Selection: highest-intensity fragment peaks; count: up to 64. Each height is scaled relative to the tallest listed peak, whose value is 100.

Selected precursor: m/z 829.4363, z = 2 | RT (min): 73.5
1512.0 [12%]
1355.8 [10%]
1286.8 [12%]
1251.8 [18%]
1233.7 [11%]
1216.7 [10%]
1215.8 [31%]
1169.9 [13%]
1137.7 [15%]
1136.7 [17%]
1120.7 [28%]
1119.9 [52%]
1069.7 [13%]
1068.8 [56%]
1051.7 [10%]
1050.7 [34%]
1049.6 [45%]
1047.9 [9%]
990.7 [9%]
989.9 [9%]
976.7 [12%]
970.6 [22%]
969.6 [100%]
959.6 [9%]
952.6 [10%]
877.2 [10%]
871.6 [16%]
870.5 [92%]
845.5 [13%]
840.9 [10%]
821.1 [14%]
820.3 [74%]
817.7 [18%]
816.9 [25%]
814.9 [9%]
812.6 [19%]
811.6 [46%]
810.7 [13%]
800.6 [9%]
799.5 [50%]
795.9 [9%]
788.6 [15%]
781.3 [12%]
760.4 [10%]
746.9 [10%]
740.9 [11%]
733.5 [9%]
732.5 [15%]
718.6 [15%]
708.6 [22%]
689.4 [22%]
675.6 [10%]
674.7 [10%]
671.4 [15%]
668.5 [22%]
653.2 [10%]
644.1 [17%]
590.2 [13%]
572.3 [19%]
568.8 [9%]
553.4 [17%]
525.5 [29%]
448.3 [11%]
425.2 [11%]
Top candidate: ELEAFVVAMDHLGVK
How sure: 99%
Elemental formula: C75H120N18O22S | Calculated mass: 1656.8545 Da | Share of listed intensity explained: 50% | Backbone bonds with an ion: 10 of 14 | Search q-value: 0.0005 | Measured neutral mass: 1656.858 Da
Matched peaks: [(425.2, "b4-H2O"), (553.4, "y5"), (572.3, "b5-H2O"), (590.2, "b5"), (644.1, "y12++"), (668.5, "y6"), (671.4, "b6-H2O"), (689.4, "b6"), (708.6, "y13++"), (788.6, "b7"), (799.5, "y7"), (800.6, "y7 13C"), (820.3, "p-H2O++"), (870.5, "y8"), (871.6, "y8 13C"), (969.6, "y9"), (970.6, "y9 13C"), (1068.8, "y10"), (1069.7, "y10 13C"), (1215.8, "y11"), (1216.7, "y11 13C"), (1286.8, "y12"), (1355.8, "b12")]

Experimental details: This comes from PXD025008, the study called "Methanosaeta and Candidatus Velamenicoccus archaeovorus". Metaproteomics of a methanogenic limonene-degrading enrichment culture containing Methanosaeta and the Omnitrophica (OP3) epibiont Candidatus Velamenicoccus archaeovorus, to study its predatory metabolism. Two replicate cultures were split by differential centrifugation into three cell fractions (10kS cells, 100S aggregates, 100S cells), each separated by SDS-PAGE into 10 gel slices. Peptides were generated by digestion with trypsin. Spectra were acquired by CID fragmentation; the instrument was LTQ Orbitrap Velos. Fragment m/z values are accurate only to about 0.5.